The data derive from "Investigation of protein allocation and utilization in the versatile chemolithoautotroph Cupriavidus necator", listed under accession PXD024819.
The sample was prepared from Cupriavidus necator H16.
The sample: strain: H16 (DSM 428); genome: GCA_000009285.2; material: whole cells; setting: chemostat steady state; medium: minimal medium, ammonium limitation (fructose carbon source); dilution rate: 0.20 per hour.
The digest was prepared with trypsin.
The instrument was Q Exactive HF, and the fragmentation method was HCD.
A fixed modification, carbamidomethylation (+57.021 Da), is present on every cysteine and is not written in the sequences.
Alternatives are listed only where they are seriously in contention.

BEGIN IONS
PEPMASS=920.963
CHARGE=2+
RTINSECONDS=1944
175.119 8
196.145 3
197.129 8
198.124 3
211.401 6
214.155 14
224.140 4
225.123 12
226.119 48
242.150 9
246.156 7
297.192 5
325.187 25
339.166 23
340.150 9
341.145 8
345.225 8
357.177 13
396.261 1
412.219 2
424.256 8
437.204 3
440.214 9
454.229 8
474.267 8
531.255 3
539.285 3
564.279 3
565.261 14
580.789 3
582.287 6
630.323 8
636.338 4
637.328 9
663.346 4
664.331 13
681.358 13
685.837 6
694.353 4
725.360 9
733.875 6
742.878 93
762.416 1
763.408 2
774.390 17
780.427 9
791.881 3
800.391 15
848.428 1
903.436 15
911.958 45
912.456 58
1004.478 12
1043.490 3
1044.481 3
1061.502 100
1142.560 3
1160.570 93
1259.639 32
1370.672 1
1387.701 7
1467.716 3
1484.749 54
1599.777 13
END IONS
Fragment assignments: 175.119 y1 +R, 246.156 y2 +A, 345.225 y3 +V, 474.267 y4 +E, 637.328 y5 +Y, 774.390 y6 +H, 903.436 y7 +E, 1004.478 y8 +T, 1061.502 y9 +G, 531.255 y9^2, 1160.570 y10 +V, 580.789 y10^2, 1259.639 y11 +V, 630.323 y11^2, 1387.701 y12 +Q, 694.353 y12^2, 1484.749 y13 +P, 742.878 y13^2, 1599.777 y14 +D, 800.391 y14^2, 242.150 b2 +QL, 357.177 b3 +D, 454.229 b4 +P, 582.287 b5 +Q, 681.358 b6 +V, 780.427 b7 +V, 1043.490 y9-H2O, 1044.481 y9-NH3, 1142.560 y10-H2O, 1370.672 y12-NH3, 685.837 y12-NH3^2, 1467.716 y13-NH3, 733.875 y13-H2O^2, 791.881 y14-NH3^2, 848.428 y15-NH3^2, 224.140 b2-H2O, 225.123 b2-NH3, 339.166 b3-H2O, 340.150 b3-NH3, 437.204 b4-NH3, 564.279 b5-H2O, 565.261 b5-NH3, 663.346 b6-H2O, 664.331 b6-NH3, 762.416 b7-H2O, 214.155 a2, 911.958 prec-H2O^2, 912.456 prec-NH3^2, 198.124 internal PQ-CO, 226.119 internal PQ, 325.187 internal PQV, 341.145 internal DPQ, 424.256 internal PQVV, 440.214 internal DPQV
Candidate sequences: {"QLDPQVVGTEHYEVAR": "99%"}
Share of listed intensity explained: 95%; Backbone bonds with an ion: 14 of 15; From protein: ATP synthase subunit beta (atpD, Q0K5M7); Measured neutral mass: 1839.911 Da